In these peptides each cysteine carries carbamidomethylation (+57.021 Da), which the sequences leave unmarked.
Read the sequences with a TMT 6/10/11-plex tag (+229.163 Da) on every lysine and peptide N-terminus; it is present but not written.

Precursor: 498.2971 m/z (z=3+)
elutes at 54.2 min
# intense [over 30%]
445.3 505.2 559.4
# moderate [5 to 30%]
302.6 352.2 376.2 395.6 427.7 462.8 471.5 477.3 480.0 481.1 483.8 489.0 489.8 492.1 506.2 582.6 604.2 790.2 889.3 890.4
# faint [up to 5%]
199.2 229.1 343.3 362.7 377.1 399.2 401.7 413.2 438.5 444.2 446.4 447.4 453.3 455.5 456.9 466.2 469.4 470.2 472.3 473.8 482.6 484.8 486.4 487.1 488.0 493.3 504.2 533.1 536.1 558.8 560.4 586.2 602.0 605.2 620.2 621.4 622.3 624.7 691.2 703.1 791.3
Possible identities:
* EQGFVVVEK [99%]
Chemical formula: C63[13C]8H115N13[15N]2O19 | Theoretical neutral mass: 1491.8703 Da | Precursor error: -0.5 ppm | Explained intensity: 64% | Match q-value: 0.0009 | Protein's organism: Mus musculus | Stretches of unproven order: E1-Q2, G3-F4
Fragment ions: 376.2 = y1, 505.2 = y2, 604.2 = y3, 302.6 = y3++, 352.2 = y4++, 401.7 = y5++, 487.1 = b2, 691.2 = b4, 790.2 = b5, 395.6 = b5++, 889.3 = b6, 445.3 = b6++, 559.4 = b8++, 492.1 = precursor-H2O+++, 377.1 = y1 isotope, 506.2 = y2 isotope, 605.2 = y3 isotope, 791.3 = b5 isotope, 890.4 = b6 isotope

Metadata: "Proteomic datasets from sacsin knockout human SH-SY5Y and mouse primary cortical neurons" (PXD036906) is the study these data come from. Sample source (organism): Mus musculus. Digestion: trypsin. Ion dissociation was performed by CID. Expect fragment mass errors of up to 0.5 m/z.